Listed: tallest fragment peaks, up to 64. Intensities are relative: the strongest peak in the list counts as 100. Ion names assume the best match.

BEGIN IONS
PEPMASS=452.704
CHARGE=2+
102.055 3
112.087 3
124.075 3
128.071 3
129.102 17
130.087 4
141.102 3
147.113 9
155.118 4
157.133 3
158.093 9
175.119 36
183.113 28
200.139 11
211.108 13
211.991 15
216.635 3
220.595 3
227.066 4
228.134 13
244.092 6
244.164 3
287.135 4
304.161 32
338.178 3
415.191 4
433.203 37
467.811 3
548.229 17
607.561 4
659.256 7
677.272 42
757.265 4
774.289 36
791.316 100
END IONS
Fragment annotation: 102.06 imm E; 112.09 imm R-NH3; 158.09 y(1)-NH3; 175.12 y(1); 200.14 a(2); 211.11 b(2)-NH3; 228.13 b(2); 244.09 int NE; 287.14 y(2)-NH3; 304.16 y(2); 415.19 y(3)-H2O; 433.20 y(3); 548.23 y(4); 659.26 y(5)-H2O; 677.27 y(5); 774.29 y(6)-NH3; 791.32 y(6)
Leading candidate: INEDEER
Estimated confidence: very strong, 99%
PTMs: none
Calculated mass: 903.3934 Da
Protein match: PTS system sucrose-specific EIIBC component (sacP, P05306)
Position in protein: 453-459

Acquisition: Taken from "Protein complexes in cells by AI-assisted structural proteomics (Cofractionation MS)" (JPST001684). Source organism: Bacillus subtilis subsp. subtilis str. 168. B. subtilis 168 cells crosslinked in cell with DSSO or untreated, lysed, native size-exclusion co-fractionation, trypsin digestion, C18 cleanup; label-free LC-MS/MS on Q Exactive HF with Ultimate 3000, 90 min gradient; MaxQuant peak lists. Sample details: strain: 168. Protein digestion was performed with trypsin.